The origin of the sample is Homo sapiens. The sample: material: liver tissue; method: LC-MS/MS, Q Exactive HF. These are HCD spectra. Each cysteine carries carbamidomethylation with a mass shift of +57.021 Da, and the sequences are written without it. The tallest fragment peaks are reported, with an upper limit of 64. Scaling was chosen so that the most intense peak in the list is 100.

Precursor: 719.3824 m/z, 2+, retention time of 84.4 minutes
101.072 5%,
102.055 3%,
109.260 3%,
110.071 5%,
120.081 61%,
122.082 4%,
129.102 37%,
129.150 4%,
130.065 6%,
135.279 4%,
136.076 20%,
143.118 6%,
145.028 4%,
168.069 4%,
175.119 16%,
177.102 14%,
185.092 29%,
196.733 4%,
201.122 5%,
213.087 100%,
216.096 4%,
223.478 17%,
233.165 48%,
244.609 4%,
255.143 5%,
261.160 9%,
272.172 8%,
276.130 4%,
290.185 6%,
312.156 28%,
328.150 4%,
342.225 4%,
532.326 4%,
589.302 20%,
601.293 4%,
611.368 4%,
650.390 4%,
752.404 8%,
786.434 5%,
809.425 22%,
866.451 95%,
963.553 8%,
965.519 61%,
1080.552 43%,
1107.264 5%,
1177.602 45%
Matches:
#1 LFPDVGGGYFLPR - 99%
Mods: none | Error: +3.5 ppm | Matched intensity: 77% | Organism: Homo sapiens | Precursor neutral mass: 1436.750 Da | Residues the ladder does not order: L1-F2, G8-Y9, F10-L11
Matched peaks:
* 120.081 = imm(F)
* 136.076 = imm(Y)
* 175.119 = y1
* 185.092 = int(PD-CO)
* 213.087 = int(PD)
* 233.165 = a2
* 255.143 = y2-NH3
* 261.160 = b2
* 272.172 = y2
* 312.156 = int(PDV)
* 532.326 = y4
* 589.302 = y11 2+
* 752.404 = y6
* 809.425 = y7
* 866.451 = y8
* 965.519 = y9
* 1080.552 = y10
* 1177.602 = y11